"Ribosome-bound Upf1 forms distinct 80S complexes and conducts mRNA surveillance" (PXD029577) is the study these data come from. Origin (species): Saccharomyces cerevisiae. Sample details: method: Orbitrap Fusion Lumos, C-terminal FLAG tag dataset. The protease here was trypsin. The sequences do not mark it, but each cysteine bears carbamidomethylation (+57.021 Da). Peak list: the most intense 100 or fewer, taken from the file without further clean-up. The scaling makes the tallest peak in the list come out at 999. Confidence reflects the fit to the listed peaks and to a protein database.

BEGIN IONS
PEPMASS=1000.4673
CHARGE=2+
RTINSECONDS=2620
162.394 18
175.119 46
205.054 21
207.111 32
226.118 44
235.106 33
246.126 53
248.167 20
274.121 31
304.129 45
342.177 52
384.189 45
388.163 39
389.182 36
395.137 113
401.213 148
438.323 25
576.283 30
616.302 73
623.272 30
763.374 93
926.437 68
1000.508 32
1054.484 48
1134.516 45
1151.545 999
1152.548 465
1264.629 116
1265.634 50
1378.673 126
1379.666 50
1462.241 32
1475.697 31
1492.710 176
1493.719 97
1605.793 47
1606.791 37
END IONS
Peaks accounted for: y1 = 175.119; y3 = 401.213; y5 = 616.302; y6 = 763.374; y7 = 926.437; y8 = 1054.484; y9 = 1151.545; y9²⁺ = 576.283; y10 = 1264.629; y11 = 1378.673; y12 = 1492.710; y13 = 1605.793; b2 = 235.106; b3 = 395.137; y3-NH3 = 384.189; y9-NH3 = 1134.516; y12-NH3 = 1475.697; a2 = 207.111; int PQ = 226.118; int CL-CO = 246.126; int CL = 274.121; int LNN = 342.177; int CLN = 388.163; int PQY = 389.182; y9+i = 1152.548; y10+i = 1265.634; y11+i = 1379.666; y12+i = 1493.719; y13+i = 1606.791
Suggested sequence: YACLNNLPQYFSQPER, probability 0.99
Modifications: only the fixed ones
Elemental formula: C89H130N24O27S
Theoretical neutral mass: 1998.9258 Da
Precursor mass error: -2.9 ppm
Cleavages seen: 12 of 15
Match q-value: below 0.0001
Protein's organism: Saccharomyces cerevisiae